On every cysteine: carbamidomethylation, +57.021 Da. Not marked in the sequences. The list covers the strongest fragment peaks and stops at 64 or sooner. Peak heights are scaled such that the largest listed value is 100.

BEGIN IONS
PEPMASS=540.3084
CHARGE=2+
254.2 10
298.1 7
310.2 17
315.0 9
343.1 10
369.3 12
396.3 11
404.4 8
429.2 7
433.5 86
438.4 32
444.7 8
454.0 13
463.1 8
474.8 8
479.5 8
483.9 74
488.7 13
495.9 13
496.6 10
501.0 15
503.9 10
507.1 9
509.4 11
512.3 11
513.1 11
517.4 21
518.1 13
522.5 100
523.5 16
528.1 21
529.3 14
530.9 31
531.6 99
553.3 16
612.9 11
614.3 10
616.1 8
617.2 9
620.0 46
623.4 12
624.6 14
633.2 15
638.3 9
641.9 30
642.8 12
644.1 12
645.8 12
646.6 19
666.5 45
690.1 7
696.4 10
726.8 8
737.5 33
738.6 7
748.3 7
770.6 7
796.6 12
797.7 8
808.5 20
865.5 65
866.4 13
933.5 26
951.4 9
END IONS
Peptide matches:
- LTGAALDKYK [99%]
Mods: none | Chemical formula: C49H82N12O15 | Monoisotopic mass: 1078.6023 Da | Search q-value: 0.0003 | Observed mass: 1078.602 Da | Order not fixed by the main ion series: Y9-K10
Interpreted peaks: y2 310.2; y3 438.4; y4 553.3; y5 666.5; y6 737.5; y6 2+ 369.3; y7 808.5; y8 865.5; y8 2+ 433.5; y9 2+ 483.9; b4 343.1; b8 770.6; y9-H2O 2+ 474.8; b3-H2O 254.2; b5-H2O 396.3; b6-H2O 509.4; prec-H2O 2+ 531.6; y6 isotope 738.6; y8 isotope 866.4

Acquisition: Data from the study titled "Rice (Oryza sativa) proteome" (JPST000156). Material from Oryza sativa was analysed. Recorded for this sample: material: undifferentiated cultured cells; extract: tryptic digest. Cleavage enzyme: trypsin. Data were collected on LTQ Orbitrap. Fragment tolerance: 0.5 m/z.